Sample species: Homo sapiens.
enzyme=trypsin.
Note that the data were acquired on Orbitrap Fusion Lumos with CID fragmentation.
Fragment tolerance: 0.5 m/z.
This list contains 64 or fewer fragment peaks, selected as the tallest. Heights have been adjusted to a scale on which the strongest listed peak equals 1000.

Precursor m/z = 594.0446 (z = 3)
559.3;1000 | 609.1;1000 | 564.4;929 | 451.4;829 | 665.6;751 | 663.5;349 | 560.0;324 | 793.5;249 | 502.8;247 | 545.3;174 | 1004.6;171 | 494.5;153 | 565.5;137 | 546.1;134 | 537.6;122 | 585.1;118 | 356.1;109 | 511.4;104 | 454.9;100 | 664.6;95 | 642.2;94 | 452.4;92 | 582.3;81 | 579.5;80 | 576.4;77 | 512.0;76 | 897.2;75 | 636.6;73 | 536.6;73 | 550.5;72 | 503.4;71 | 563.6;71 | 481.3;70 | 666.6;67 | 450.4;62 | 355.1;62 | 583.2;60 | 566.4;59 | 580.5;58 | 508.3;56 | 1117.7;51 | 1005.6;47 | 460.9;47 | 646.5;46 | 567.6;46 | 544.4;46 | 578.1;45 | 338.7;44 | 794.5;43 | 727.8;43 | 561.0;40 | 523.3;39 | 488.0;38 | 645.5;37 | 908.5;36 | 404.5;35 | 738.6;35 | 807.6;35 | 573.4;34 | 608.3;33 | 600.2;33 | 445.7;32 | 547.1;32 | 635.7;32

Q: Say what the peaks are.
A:
451.4 → y1
452.4 → y1+i
494.5 → y6^2
502.8 → b6^2
503.4 → a2
559.3 → b7^2
564.4 → y2
565.5 → y2+i
609.1 → b8^2
645.5 → y3-18
663.5 → y3
664.6 → y3+i
665.6 → b9^2
793.5 → b4
794.5 → b4+i
1004.6 → b6
1005.6 → b6+i
1117.7 → b7

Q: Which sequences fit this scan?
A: (+304.21)-LLDFPNIVIK(+304.21) 0.99

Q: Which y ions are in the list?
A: y1, y2, y3 and y6.

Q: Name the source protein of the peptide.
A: Pre-mRNA-processing-splicing factor 8 (PRPF8, Q6P2Q9), residues 1876 to 1885.